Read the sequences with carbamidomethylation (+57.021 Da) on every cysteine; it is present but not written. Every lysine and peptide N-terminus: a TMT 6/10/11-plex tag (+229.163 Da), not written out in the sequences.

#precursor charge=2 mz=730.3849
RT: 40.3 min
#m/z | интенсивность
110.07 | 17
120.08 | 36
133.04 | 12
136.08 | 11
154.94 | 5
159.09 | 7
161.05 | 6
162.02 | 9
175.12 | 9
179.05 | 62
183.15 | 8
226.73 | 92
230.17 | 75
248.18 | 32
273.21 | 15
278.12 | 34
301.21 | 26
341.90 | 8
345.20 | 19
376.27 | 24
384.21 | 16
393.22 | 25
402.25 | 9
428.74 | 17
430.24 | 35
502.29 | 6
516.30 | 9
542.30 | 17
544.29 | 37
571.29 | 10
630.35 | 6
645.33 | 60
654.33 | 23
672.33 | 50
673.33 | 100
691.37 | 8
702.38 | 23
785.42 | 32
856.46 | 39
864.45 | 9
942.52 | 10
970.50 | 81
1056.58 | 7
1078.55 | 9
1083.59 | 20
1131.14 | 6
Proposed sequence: DPETLANLVVC
P(correct): 0.99
Runners-up: none found
Modifications: only the fixed ones | Precursor error: -2.7 ppm | Share of listed intensity explained: 40% | Bond coverage: 9 of 10 | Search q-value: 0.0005 | Termini: one end was not made by the enzyme
Assignments:
- Imm-C(cam), 133.04
- y(1), 179.05
- intact tag, 230.17
- y(2), 278.12
- b(1), 345.20
- b(3), 571.29
- b(4)-H2O, 654.33
- b(4), 672.33
- b(5), 785.42
- b(6), 856.46
- a(7), 942.52
- b(7), 970.50
- b(8), 1083.59

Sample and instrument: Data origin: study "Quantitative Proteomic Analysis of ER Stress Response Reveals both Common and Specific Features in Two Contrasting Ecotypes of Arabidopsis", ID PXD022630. Taxon: Arabidopsis thaliana. Sample conditions: material: whole seedlings. Peptides were produced with trypsin as the protease. Run on Q Exactive, fragmented with HCD.